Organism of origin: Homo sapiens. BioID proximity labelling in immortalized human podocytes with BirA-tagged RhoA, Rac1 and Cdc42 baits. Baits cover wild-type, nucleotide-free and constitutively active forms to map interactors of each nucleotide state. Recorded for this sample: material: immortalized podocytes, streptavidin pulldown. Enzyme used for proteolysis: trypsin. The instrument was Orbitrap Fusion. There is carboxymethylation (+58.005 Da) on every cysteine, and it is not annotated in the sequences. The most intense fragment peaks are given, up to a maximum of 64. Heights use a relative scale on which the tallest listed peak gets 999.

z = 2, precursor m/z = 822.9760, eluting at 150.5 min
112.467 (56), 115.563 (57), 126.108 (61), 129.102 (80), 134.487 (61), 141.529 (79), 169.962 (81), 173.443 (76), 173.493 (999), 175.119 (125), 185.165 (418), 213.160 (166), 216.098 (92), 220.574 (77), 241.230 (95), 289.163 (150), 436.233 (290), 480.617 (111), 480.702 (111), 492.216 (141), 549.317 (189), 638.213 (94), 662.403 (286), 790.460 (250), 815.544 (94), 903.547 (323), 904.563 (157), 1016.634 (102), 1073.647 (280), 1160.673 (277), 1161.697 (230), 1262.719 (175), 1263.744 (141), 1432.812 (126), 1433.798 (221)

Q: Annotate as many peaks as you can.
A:
175.119,y1 +R
289.163,y2 +N
436.233,y3 +F
549.317,y4 +L
662.403,y5 +L
790.460,y6 +Q
903.547,y7 +L
1016.634,y8 +L
1073.647,y9 +G
1160.673,y10 +S
1432.812,y13 +GNT
213.160,b2 +VL
185.165,a2
216.098,internal-NT

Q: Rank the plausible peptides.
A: VLGNTSGLLQLLFNR - almost certain

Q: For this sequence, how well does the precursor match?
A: Calc. m/z 822.9752, error +0.9 ppm.

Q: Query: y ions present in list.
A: y1, y2, y3, y4, y5, y6, y7, y8, y9, y10 and y13.